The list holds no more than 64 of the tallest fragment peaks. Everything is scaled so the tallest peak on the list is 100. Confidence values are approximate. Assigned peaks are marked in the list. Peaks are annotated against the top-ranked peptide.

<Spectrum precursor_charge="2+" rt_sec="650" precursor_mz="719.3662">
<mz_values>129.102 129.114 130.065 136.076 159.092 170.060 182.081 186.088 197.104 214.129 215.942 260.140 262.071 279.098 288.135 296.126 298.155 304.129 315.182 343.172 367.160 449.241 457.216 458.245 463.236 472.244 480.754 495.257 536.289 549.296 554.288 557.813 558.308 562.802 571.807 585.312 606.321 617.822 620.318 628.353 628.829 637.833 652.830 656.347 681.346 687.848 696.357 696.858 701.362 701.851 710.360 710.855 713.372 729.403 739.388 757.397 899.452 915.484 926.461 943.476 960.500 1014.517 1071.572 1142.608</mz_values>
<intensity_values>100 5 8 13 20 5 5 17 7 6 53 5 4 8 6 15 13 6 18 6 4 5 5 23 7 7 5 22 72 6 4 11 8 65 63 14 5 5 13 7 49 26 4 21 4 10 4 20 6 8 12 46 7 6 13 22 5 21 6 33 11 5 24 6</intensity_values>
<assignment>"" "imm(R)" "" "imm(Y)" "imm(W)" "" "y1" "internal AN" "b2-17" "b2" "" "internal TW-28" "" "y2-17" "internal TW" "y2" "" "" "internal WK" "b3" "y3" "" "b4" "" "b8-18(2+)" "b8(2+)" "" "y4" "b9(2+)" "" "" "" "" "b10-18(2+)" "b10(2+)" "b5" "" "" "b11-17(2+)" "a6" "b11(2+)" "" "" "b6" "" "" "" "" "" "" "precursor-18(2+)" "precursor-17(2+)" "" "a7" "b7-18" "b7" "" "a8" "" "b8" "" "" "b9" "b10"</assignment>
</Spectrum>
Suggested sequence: GRENKATWKANY [very strong]
Modifications: none
Chemical formula: C63H96N20O19
Monoisotopic mass: 1436.7161 Da
Mass error: +1.2 ppm
Explained intensity: 63%
Bonds covered: 10 of 11
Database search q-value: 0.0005
Organism: Hermetia illucens

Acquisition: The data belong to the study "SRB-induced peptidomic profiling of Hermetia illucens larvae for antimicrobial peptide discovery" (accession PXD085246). Organism of origin: Hermetia illucens. Experimental condition: material: whole larvae; time: fifth-instar larvae, 24 h after challenge; treatment: untreated control; extract: 8 M urea lysate, ultrafiltration filtrate (peptides). The analysis was done without digesting the sample with a protease. The measurements used Q Exactive HF-X as the mass spectrometer and HCD for fragmentation.